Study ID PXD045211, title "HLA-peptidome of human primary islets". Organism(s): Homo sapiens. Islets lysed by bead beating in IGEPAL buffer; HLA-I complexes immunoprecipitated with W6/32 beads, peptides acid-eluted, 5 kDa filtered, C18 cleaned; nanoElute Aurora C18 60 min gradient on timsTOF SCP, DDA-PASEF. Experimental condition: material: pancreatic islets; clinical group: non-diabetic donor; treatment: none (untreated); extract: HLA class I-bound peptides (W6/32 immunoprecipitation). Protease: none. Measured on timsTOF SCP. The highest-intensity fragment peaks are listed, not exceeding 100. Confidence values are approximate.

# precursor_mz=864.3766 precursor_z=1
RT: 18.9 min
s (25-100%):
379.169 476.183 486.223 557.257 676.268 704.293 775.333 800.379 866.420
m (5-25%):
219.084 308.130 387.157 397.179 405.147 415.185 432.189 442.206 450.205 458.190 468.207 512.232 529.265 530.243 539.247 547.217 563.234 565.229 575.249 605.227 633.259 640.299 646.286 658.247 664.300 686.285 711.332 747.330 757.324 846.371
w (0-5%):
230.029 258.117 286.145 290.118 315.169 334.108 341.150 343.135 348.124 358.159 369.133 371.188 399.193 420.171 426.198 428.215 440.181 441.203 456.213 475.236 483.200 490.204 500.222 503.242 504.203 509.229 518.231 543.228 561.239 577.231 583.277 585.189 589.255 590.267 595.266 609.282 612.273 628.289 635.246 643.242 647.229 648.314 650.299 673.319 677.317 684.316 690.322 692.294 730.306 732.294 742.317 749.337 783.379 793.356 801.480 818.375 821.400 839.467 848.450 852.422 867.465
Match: AEVDAAM[Oxidation]AA
Est. probability: 99%
Formula: C34H57N9O15S
Error: -0.2 ppm
Explained intensity: 63%
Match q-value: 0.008
From protein: Heterogeneous nuclear ribonucleoproteins A2/B1 (HNRNPA2B1, P22626)
Protein positions: 73-81
Species: Homo sapiens
Residues the ladder does not order: A1-E2
Peak annotations: 308.130: y3, 379.169: y4, 450.205: y5, 565.229: y6, 664.300: y7, 415.185: b4, 486.223: b5, 557.257: b6, 704.293: b7, 775.333: b8, 290.118: y3-H2O, 315.169: y4-CH4SO, 547.217: y6-H2O, 646.286: y7-H2O, 397.179: b4-H2O, 468.207: b5-H2O, 539.247: b6-H2O, 640.299: b7-CH4SO, 686.285: b7-H2O, 711.332: b8-CH4SO, 757.324: b8-H2O, 529.265: a6, 747.330: a8, 800.379: parent-CH4SO, 846.371: parent-H2O, 219.084: internal-AM[Oxidation], 286.145: internal-VDA, 405.147: internal-DAAM[Oxidation]